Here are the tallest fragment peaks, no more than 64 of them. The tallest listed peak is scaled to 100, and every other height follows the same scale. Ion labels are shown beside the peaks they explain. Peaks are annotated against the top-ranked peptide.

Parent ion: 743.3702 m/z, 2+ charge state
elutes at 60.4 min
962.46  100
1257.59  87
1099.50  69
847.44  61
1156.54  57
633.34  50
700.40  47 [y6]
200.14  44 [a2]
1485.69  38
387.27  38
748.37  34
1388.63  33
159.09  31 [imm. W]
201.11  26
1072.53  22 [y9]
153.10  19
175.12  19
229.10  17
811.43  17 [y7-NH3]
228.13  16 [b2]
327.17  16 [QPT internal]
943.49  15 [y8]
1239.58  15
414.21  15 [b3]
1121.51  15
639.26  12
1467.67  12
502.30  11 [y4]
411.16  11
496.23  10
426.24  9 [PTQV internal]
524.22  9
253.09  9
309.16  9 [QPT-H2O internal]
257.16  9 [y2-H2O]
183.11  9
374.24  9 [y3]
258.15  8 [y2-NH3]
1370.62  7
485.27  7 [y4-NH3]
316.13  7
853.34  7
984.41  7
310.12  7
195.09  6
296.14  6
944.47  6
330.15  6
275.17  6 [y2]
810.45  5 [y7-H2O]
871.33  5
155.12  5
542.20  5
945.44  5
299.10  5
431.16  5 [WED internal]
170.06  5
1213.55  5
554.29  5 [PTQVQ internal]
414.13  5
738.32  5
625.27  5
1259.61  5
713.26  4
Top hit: NLWEDQPTQVQK 99%
Molecular formula: C65H100N18O22
Theoretical neutral mass: 1484.7260 Da
Bond coverage: 7 of 11
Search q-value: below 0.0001
Source protein: DUF4776 domain-containing protein (g.28630, A0A1B6FYN2)
Location: 683-694
Precursor neutral mass: 1484.726 Da

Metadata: Digestion protease: trypsin. The instrument used was Orbitrap Fusion Lumos.